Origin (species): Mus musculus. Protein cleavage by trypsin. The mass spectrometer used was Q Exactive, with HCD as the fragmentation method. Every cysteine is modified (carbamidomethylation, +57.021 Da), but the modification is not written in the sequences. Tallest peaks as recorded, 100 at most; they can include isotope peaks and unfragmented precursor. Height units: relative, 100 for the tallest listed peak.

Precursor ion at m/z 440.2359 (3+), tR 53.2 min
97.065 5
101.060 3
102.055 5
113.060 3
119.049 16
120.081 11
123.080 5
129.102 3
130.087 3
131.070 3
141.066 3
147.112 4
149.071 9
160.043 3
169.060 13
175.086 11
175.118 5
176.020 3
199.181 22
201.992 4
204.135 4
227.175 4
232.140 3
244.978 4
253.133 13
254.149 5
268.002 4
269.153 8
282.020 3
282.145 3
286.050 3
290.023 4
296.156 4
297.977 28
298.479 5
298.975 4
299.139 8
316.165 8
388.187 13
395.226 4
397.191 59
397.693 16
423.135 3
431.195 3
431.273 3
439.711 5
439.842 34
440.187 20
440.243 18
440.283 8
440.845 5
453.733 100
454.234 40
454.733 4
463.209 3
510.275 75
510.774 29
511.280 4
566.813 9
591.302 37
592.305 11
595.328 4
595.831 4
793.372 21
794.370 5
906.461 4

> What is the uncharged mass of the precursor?
Computed: 1317.686 Da. Method: (m/z − 1.00728) × 3.

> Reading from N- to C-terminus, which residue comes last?
Lysine [K].

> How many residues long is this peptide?
Residue count: 10.

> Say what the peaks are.
- y1 +K, 147.112
- y3 +QR, 431.273
- y4 +C, 591.302
- y4(2+), 296.156
- y5 +W[+15.9949], 793.372
- y5(2+), 397.191
- y6 +L, 906.461
- y6(2+), 453.733
- y7(2+) +L, 510.275
- y8(2+) +L, 566.813
- y9(2+) +G, 595.328
- y1-H2O, 129.102
- y1-NH3, 130.087
- b2-H2O, 169.060
- b3-H2O, 282.145
- b4-H2O, 395.226
- a1, 102.055
- internal-LL-CO, 199.181
- internal-LL, 227.175
- internal-LW[+15.9949], 316.165
- y5(2+) iso1, 397.693
- y6(2+) iso1, 454.234
- y6(2+) iso2, 454.733
- y7(2+) iso1, 510.774
- y7(2+) iso2, 511.280
- y4 iso1, 592.305
- y9(2+) iso1, 595.831
- y5 iso1, 794.370

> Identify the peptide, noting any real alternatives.
EGLLLW[+15.9949]CQRK (fairly high)

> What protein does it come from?
Alpha-actinin-1 (Actn1, Q7TPR4), residues 148 to 157; the same sequence is also encoded elsewhere (other genes: 3).

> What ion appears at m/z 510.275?
m/z: 510.275 | Ion: y7(2+) | Description: the last 7 residues (LLWCQRK), charge 2+

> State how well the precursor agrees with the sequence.
From the calculated m/z, 440.2361, an error of -0.4 ppm follows.